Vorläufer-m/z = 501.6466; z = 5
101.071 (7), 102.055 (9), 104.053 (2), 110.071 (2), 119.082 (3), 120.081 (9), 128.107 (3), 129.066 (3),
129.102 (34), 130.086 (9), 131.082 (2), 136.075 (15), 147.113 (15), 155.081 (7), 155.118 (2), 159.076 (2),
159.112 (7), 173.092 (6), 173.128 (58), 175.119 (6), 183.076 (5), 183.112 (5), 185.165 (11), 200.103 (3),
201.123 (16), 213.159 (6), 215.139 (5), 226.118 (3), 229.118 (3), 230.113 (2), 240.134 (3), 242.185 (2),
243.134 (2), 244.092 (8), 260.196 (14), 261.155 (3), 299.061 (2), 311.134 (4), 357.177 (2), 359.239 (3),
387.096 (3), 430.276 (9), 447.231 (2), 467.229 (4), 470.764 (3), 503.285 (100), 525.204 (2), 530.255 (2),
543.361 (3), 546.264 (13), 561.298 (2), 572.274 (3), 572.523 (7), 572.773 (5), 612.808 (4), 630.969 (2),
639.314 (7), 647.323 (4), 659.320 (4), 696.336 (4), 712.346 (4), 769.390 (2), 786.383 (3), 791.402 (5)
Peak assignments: 147.113 [y1 +K], 260.196 [y2 +I], 647.323 [y5 +EEE], 659.320 [y16+++], 201.123 [b2 +SL], 129.102 [y1-H2O], 130.086 [y1-NH3], 242.185 [y2-H2O], 183.112 [b2-H2O], 173.128 [a2], 101.071 [Imm-Q], 102.055 [Imm-E], 136.075 [Imm-Y]
Likeliest peptide: SLEAQADKYSTKEDKYEEEIK, fairly confident, 90%
PTMs: none; Chemical formula: C108H170N26O42; Theoretical neutral mass: 2503.1966 Da; Mass error: +0.0 ppm; Intensity explained: 39%; Organism: Homo sapiens

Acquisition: Material from Homo sapiens was analysed. Experimental condition: method: strong cation exchange fractionation; extract: strong cation exchange peptide fraction; fraction: SCX fraction 5. The proteins were cleaved with trypsin. Fragmentation was carried out by HCD.